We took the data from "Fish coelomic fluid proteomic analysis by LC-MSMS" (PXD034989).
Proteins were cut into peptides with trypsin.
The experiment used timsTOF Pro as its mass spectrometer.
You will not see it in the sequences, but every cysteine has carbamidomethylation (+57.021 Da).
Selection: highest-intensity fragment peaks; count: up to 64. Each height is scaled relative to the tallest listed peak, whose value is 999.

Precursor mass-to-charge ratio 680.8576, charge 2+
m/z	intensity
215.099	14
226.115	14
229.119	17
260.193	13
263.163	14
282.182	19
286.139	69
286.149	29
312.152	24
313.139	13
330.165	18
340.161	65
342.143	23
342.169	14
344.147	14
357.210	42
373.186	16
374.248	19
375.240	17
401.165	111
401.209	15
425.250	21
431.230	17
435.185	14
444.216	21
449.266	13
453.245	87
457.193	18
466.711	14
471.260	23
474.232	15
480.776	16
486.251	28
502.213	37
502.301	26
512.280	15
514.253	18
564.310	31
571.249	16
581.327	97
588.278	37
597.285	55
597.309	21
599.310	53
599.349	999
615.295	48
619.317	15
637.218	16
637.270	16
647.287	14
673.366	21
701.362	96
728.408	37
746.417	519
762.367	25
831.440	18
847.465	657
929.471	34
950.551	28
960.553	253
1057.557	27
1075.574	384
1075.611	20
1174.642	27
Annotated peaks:
| m/z | ion |
|---|---|
| 260.193 | y2 +IK |
| 502.301 | y4 +QN |
| 599.349 | y5 +P |
| 746.417 | y6 +F |
| 847.465 | y7 +T |
| 960.553 | y8 +I |
| 480.776 | y8²⁺ |
| 1075.574 | y9 +D |
| 1174.642 | y10 +V |
| 286.139 | b3 +DAV |
| 401.165 | b4 +D |
| 514.253 | b5 +I |
| 615.295 | b6 +T |
| 762.367 | b7 +F |
| 357.210 | y3-NH3 |
| 1057.557 | y9-H2O |
| 597.285 | b6-H2O |
| 486.251 | a5 |
| 229.119 | int. DI |
| 312.152 | int. DIT-H2O |
| 330.165 | int. DIT |
| 340.161 | int. PQN |
| 373.186 | int. FPQ |
| 453.245 | int. PQNI |
| 474.232 | int. TFPQ |
Proposed peptide: DAVDITFPQNIK
Confidence in the match: secure, 99%
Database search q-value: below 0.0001 | Precursor neutral mass: 1359.701 Da | Order not shown by the fragments: D1-A2, Q9-N10, I11-K12